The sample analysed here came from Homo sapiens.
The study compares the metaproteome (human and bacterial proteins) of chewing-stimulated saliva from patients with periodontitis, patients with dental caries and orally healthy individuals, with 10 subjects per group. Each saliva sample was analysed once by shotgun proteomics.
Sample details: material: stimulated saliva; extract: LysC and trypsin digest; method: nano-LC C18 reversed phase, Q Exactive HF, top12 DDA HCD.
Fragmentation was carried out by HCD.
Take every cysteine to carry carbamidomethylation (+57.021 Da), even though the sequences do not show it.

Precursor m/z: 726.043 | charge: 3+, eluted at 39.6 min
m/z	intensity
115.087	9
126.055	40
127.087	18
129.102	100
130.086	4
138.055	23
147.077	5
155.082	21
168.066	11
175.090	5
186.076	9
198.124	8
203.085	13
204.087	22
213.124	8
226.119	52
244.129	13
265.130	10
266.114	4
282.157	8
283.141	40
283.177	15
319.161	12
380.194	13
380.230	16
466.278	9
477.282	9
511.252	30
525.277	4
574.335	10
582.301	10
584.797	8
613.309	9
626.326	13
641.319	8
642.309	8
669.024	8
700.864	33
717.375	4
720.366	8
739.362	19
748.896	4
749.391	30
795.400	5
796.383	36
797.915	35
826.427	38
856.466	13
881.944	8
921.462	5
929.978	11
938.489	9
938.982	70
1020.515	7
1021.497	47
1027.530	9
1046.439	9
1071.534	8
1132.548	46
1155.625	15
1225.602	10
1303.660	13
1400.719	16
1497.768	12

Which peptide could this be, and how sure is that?
GNKPQGPPPPGKPQGPPPQ[Deamidated]GDK [0.98]

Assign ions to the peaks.
127.087 GP-CO internal
129.102 y1-H2O
130.086 y1-NH3
155.082 GP internal
198.124 PQ-CO internal
226.119 PQ internal
244.129 y2-H2O
282.157 b3-H2O
283.141 b3-NH3
283.177 PGK internal
319.161 y3
380.194 b4-NH3
380.230 PPGK internal
477.282 PPPGK internal
511.252 y10^2
525.277 b5
574.335 PPPPGK internal
582.301 b6
626.326 y19^3
642.309 y6
669.024 y20^3
700.864 y14^2
720.366 parent-NH3^3
739.362 y7
749.391 y15^2
796.383 y8
797.915 y16^2
826.427 y17^2
881.944 y18-NH3^2
929.978 y19-H2O^2
938.982 y19^2
1021.497 y10
1027.530 b11
1155.625 b12
1303.660 y13
1400.719 y14
1497.768 y15